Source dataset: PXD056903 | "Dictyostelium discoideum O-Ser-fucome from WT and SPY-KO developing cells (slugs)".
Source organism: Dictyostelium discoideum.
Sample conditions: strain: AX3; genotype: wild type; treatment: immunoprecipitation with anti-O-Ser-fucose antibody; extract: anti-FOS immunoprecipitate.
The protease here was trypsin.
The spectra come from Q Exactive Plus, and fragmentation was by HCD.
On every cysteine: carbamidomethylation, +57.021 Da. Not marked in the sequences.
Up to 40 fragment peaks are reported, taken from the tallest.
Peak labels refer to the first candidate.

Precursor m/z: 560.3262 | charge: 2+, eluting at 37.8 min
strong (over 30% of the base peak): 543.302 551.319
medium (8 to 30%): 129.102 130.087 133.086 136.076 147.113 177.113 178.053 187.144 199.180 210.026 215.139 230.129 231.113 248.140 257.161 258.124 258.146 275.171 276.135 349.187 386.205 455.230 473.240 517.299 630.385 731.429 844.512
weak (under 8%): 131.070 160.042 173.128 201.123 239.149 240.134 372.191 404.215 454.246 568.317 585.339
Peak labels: 147.113 -> y1 +K, 275.171 -> y2 +Q, 404.215 -> y3 +E, 517.299 -> y4 +L, 630.385 -> y5 +I, 731.429 -> y6 +T, 844.512 -> y7 +I, 276.135 -> b2 +QF, 129.102 -> y1-H2O, 130.087 -> y1-NH3, 257.161 -> y2-H2O, 258.146 -> y2-NH3, 386.205 -> y3-H2O, 258.124 -> b2-H2O, 372.191 -> b3-NH3, 473.240 -> b4-NH3, 585.339 -> b5-H2O, 248.140 -> a2, 551.319 -> parent-H2O 2+, 187.144 -> internal IT-CO, 215.139 -> internal IT
Peptide: QFITILEQK, 99%
PTMs: none | Elemental formula: C52H86N12O15 | Theoretical neutral mass: 1118.6336 Da | Precursor error: +3.8 ppm | Intensity explained: 53% | Bonds covered: 7 of 8 | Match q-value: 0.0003 | Source protein: Small glutamine-rich tetratricopeptide repeat-containing protein (sgt, Q54VG4) | Order not shown by the fragments: Q1-F2